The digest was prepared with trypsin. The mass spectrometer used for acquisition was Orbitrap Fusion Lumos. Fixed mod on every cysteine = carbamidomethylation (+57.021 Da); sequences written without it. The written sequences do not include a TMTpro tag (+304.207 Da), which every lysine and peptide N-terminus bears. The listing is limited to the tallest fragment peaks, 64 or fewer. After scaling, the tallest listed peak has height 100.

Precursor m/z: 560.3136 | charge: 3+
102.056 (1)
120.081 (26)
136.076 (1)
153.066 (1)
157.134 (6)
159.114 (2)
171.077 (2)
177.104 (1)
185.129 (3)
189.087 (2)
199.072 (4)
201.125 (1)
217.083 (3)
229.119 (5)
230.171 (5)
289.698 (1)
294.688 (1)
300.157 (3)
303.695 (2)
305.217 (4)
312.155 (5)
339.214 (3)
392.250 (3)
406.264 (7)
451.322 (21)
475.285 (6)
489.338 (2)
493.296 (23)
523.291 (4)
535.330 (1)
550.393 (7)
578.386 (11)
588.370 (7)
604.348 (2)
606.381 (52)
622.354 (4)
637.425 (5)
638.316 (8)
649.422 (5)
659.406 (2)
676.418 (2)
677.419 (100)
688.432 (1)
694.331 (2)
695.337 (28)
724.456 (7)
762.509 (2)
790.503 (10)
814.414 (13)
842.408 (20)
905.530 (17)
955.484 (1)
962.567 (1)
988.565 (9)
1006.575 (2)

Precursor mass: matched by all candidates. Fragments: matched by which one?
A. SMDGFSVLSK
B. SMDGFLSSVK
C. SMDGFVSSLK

Answer: B (SMDGFLSSVK). b and y ions that find a matching peak: 6 for A, 10 for B and 6 for C.

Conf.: 90%
Labelled peaks:
  695.34 b4
  120.08 imm. F
  451.32 y1
  842.41 b5
  814.41 a5
  638.32 b3
  550.39 y2
  724.46 y4
  637.43 y3
  305.22 intact tag
  523.29 b2
  392.25 b1
  955.48 b6